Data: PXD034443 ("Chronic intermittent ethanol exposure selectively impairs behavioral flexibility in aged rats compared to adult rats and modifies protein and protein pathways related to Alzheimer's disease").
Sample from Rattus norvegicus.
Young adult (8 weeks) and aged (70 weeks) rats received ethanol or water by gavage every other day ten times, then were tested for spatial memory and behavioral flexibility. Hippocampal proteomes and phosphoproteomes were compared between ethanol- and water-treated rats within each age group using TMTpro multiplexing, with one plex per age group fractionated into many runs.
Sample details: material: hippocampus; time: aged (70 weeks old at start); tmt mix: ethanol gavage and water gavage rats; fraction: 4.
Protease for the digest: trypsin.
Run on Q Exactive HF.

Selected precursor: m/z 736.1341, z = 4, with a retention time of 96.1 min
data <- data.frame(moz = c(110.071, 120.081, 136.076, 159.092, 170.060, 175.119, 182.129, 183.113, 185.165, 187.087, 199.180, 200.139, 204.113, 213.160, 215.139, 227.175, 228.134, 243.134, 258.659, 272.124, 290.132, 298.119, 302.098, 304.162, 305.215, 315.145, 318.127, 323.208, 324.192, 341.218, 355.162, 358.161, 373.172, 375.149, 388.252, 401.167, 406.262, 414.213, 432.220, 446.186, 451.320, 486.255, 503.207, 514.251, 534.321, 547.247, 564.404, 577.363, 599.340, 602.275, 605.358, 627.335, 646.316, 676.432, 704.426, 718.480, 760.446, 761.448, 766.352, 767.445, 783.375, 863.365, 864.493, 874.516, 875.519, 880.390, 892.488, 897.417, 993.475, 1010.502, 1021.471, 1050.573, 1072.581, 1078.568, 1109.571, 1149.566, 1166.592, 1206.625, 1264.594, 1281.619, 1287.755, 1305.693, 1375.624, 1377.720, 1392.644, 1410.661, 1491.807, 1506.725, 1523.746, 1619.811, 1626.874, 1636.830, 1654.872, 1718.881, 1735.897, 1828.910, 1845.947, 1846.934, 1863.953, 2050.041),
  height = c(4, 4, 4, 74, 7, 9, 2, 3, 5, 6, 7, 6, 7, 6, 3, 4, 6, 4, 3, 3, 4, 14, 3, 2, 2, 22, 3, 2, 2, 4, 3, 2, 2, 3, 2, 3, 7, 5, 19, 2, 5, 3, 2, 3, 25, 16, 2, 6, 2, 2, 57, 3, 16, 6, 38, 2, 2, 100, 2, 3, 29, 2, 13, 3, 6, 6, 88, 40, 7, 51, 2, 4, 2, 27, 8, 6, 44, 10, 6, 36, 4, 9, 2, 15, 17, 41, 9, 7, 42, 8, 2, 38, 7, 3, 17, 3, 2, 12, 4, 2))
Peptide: (tmtpro)-TQAVGMWQVLLEDGVLNHVDQER
Chance of being right: 0.99
Modified residues: a TMTpro tag on the N-terminus | Formula: C122[13C]7H206N34[15N]2O40S | Calculated monoisotopic mass: 2940.5088 Da | Precursor mass error: -0.5 ppm | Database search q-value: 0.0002 | Protein: Rap guanine nucleotide exchange factor 4 (Rapgef4, D3KR63) | Taxon: Rattus norvegicus
Fragment annotation:
110.071  imm. H
159.092  imm. W
175.119  y1
185.165  internal-VL-CO
199.180  internal-LL-CO
200.139  internal-QV-CO
213.160  internal-VL
215.139  internal-LE-CO
227.175  internal-LL
228.134  internal-QV
243.134  internal-LE
272.124  internal-DGV
290.132  internal-MW-CO
302.098  internal-EDG
304.162  y2
305.215  tag ion
315.145  y5-NH3 2+
318.127  internal-MW
341.218  internal-QVL
358.161  internal-LED
375.149  internal-GMW
401.167  internal-EDGV
406.262  b1
414.213  y3-H2O
432.220  y3
446.186  internal-MWQ
503.207  internal-GMWQ
534.321  b2
547.247  y4
577.363  a3
605.358  b3
646.316  y5
676.432  a4
704.426  b4
761.448  b5
766.352  y6-NH3
783.375  y6
864.493  a6
880.390  y7-NH3
892.488  b6
897.417  y7
993.475  y8-NH3
1010.502  y8
1050.573  a7
1078.568  b7
1109.571  y9
1149.566  y10-NH3
1166.592  y10
1206.625  b8
1264.594  y11-NH3
1281.619  y11
1305.693  b9
1392.644  y12-H2O
1410.661  y12
1506.725  y13-NH3
1523.746  y13
1619.811  y14-NH3
1636.830  y14
1718.881  y15-NH3
1735.897  y15
1845.947  y16-H2O
1846.934  y16-NH3
1863.953  y16
2050.041  y17